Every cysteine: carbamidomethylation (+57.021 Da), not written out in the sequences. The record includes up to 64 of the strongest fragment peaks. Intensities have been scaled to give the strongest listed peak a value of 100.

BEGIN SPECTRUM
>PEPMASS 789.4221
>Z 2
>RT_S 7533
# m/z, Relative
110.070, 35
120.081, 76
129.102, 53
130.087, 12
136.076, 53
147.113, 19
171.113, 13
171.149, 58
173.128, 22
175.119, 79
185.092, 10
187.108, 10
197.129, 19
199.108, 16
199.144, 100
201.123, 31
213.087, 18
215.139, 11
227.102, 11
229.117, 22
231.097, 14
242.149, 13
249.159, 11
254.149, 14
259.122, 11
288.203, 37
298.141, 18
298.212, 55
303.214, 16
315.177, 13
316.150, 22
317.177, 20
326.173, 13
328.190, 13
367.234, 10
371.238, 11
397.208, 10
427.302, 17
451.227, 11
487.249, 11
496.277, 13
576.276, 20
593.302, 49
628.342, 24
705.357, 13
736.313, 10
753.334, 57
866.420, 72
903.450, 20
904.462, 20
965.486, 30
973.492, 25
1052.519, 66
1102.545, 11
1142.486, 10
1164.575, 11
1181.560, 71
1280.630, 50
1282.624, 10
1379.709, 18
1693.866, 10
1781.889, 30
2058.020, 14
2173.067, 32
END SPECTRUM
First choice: VVVVESVLCPSSFR
Probability: 0.99
Modified residues: only the fixed ones
Mass error: +0.8 ppm
Explained intensity: 54%
Bonds covered: 9 of 13
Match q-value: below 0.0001
From protein: Actin-related protein 10, arp10 (G4V8Q5)
Residues: 86-99
Observed mass: 1576.830 Da
Ion assignments:
| m/z | ion |
|---|---|
| 199.14 | b2 |
| 175.12 | y1 |
| 120.08 | immonium F |
| 866.42 | y7 |
| 1181.56 | y10 |
| 1052.52 | y9 |
| 171.15 | a2 |
| 753.33 | y6 |
| 298.21 | b3 |
| 1280.63 | y11 |
| 593.30 | y5 |
| 201.12 | int. VE-28 |
| 965.49 | y8 |
| 316.15 | int. VES |
| 229.12 | int. VE |
| 576.28 | y5-17 |
| 1379.71 | y12 |
| 298.14 | int. VES-18 |
| 185.09 | int. PS |
| 187.11 | int. SV |
| 736.31 | y6-17 |

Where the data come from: This sample is of Schistosoma mansoni origin. The proteins underwent trypsin digestion.